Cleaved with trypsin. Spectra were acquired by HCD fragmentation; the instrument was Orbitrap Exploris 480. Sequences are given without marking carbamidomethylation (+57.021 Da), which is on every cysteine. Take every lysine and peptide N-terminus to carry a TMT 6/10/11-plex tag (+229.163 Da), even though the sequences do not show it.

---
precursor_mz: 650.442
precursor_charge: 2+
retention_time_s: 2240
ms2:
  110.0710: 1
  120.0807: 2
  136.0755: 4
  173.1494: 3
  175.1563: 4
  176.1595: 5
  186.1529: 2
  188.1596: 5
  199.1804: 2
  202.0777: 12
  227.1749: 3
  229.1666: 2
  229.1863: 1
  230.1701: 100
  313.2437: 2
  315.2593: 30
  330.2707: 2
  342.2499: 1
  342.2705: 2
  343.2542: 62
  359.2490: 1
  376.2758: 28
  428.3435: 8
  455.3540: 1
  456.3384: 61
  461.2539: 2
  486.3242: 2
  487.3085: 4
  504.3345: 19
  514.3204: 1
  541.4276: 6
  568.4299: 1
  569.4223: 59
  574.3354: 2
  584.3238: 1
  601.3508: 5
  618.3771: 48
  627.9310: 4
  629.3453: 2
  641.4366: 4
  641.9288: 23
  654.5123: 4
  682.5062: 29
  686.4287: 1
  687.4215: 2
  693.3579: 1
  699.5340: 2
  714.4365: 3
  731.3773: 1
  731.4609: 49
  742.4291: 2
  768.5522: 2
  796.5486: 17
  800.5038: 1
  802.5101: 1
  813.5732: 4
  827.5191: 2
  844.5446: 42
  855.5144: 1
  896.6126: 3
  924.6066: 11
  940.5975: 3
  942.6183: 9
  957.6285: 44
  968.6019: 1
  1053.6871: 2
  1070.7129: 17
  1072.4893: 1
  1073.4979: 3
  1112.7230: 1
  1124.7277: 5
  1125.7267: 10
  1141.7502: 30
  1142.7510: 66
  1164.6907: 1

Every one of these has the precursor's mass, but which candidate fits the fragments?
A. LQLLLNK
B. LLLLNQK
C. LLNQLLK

The answer is B, LLLLNQK.

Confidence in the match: 0.99
Annotated peaks: [(199.1804, "LL-CO internal"), (227.1749, "LL internal"), (230.1701, "tag ion"), (315.2593, "a1"), (343.2542, "b1"), (359.2490, "y1-NH3"), (376.2758, "y1"), (428.3435, "a2"), (456.3384, "b2"), (486.3242, "y2-H2O"), (487.3085, "y2-NH3"), (504.3345, "y2"), (541.4276, "a3"), (569.4223, "b3"), (601.3508, "y3-NH3"), (618.3771, "y3"), (641.4366, "parent-H2O++"), (641.9288, "parent-NH3++"), (654.5123, "a4"), (682.5062, "b4"), (714.4365, "y4-NH3"), (731.4609, "y4"), (768.5522, "a5"), (796.5486, "b5"), (827.5191, "y5-NH3"), (844.5446, "y5"), (896.6126, "a6"), (924.6066, "b6"), (940.5975, "y6-NH3"), (957.6285, "y6")]